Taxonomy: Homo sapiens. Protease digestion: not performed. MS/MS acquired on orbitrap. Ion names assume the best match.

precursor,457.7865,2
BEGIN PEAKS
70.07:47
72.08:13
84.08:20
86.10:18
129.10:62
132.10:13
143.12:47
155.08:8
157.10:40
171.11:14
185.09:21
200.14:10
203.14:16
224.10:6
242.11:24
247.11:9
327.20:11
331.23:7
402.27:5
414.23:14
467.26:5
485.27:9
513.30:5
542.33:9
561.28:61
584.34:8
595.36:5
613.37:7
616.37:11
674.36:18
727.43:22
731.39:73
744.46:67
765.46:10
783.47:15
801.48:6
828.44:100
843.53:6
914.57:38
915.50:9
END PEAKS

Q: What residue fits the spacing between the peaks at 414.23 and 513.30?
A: For a gap of 99.07, the match is valine (V), with residue mass 99.07.

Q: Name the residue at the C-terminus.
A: Leucine or isoleucine, L/I.

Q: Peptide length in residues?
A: The peptide is 9 residues long.

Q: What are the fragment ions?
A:
y1 +L: 132.10
y2 +A: 203.14
y3 +K: 331.23
y4 +A: 402.27
y6 +DV: 616.37
y7 +K: 744.46
y8 +V: 843.53
b2 +AV: 171.11
b4 +KD: 414.23
b5 +V: 513.30
b6 +A: 584.34
b8 +KA: 783.47
y7-NH3: 727.43
b8-H2O: 765.46
a2: 143.12
prec: 914.57
imm(V): 72.08
imm(K-NH3): 84.08
imm(L/I): 86.10

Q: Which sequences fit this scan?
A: AVKDVAKAL, confident, 99%

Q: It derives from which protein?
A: Talin-1 (TLN1, Q9Y490), residues 2083 to 2091.

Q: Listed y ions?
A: y1, y2, y3, y4, y6, y7 and y8.

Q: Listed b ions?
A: b2, b4, b5, b6 and b8.